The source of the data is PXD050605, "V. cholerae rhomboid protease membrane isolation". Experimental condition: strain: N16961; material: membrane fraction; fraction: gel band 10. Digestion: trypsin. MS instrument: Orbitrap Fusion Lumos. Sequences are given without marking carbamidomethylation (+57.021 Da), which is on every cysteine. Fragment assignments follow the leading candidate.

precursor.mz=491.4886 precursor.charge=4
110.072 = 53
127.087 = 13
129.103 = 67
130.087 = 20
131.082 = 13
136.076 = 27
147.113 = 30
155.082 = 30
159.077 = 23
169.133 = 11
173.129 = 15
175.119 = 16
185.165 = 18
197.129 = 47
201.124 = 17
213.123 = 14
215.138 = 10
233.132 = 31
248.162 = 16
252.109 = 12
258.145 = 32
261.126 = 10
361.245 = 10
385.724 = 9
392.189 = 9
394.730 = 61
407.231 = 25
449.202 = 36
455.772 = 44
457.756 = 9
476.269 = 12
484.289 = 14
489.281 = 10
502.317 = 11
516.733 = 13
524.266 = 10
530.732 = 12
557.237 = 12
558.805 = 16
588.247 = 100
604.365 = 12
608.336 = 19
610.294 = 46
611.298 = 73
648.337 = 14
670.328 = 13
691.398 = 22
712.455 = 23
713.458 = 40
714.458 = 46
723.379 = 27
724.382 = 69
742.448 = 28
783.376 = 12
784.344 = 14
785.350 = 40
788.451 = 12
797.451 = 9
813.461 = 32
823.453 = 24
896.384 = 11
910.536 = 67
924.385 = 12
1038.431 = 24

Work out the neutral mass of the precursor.
Neutral mass: 1961.925 Da; formula: (m/z − 1.00728) × 4.

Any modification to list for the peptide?
Modifications to report: none.

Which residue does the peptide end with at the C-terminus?
It is lysine (K).

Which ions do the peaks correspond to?
147.113 = y1+ +K, 248.162 = y2+ +T, 361.245 = y3+ +L, 476.269 = y4+ +D, 604.365 = y5+ +K, 691.398 = y6+ +S, 788.451 = y7+ +P, 394.730 = y7++, 252.109 = b2+ +HN, 449.202 = b7++, 530.732 = b8++ +Y, 588.247 = b9++ +D, 129.103 = y1-H2O+, 130.087 = y1-NH3+, 385.724 = y7-H2O++, 110.072 = immonium H, 136.076 = immonium Y

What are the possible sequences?
HNDRYPNYDPSKDLTK (0.99)

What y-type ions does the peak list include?
y1, y2, y3, y4, y5, y6 and y7.

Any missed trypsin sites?
The number of missed sites is 2: after R4 and K12.